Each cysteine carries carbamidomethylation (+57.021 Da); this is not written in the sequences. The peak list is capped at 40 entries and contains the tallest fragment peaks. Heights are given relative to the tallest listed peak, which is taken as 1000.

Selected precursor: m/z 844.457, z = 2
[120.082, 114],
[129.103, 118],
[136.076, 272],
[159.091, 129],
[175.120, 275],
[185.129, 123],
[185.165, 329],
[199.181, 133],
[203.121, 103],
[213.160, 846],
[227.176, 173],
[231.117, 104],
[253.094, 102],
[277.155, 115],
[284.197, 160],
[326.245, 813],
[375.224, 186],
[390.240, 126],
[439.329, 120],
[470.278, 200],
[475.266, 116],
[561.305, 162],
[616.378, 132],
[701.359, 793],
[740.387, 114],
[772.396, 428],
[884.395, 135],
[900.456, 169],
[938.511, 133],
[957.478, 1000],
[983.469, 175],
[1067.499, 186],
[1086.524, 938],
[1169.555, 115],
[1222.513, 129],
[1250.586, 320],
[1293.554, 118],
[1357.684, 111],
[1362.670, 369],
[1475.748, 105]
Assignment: IVLLYEGQAPETQAR
Match probability: 99%
Molecular formula: C75H122N20O24
Intensity explained: 69%
Backbone bonds with an ion: 10 of 14
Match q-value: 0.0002
Source protein: 8-demethylnovobiocic acid synthase (novL4, A0ABY3Z7V1)
Organism: Streptomyces rimosus
Neutral mass: 1686.899 Da
Identified fragments: 957.478 is y9, 1086.524 is y10, 213.160 is b2, 326.245 is b3, 701.359 is y6, 772.396 is y7, 1362.670 is y12, 185.165 is a2, 175.120 is y1, 136.076 is imm. Y, 227.176 is internal LL, 900.456 is y8, 199.181 is internal LL-CO, 390.240 is internal LLY, 439.329 is b4, 475.266 is y4, 277.155 is internal LY, 1475.748 is y13

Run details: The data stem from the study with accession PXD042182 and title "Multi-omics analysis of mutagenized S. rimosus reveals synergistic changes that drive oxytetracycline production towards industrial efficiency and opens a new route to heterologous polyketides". This sample is of Streptomyces rimosus subsp. rimosus origin. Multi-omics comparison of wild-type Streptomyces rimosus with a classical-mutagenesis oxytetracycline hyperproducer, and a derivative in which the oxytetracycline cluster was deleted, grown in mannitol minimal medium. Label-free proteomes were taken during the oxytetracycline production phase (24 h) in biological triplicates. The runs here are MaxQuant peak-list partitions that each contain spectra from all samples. Recorded for this sample: material: cells. Proteolysis was carried out with trypsin. MS/MS acquired on Q Exactive HF. Where isotope peaks gave a fragment's charge, it was converted to its singly charged m/z.